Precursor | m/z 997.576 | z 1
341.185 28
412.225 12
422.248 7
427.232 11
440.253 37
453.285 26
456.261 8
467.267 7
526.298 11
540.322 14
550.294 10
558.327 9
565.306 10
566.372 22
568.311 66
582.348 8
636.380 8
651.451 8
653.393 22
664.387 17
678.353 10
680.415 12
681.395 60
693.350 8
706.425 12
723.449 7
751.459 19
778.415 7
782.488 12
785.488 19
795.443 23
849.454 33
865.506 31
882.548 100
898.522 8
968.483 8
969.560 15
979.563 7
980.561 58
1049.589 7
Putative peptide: DPKVQINAI (0.99)
Share of listed intensity explained: 75%; Bonds covered: 7 of 8; Species: Homo sapiens; Neutral mass: 996.569 Da; Order taken from the database: A8-I9
Fragment assignments: y8 882.548, b5 568.311, b6 681.395, precursor-NH3 980.561, b4 440.253, b8-NH3 849.454, y8-NH3 865.506, b3 341.185, int(PKVQ) 453.285, b7 795.443, a6 653.393, int(PKVQI) 566.372, y7 785.488, a5 540.322, int(PKVQIN) 680.415, int(QINA) 427.232, b5-H2O 550.294, y5 558.327, b7-NH3 778.415, b4-H2O 422.248, precursor-H2O 979.563

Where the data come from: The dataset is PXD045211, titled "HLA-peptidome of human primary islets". Species of origin: Homo sapiens. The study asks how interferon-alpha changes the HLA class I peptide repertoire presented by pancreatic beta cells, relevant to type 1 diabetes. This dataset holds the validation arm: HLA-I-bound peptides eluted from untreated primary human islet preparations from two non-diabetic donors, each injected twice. Sample conditions: material: pancreatic islets; clinical group: non-diabetic donor; treatment: none (untreated); extract: HLA class I-bound peptides (W6/32 immunoprecipitation). No protease step here; the peptides were measured undigested. Acquisition was done on timsTOF SCP.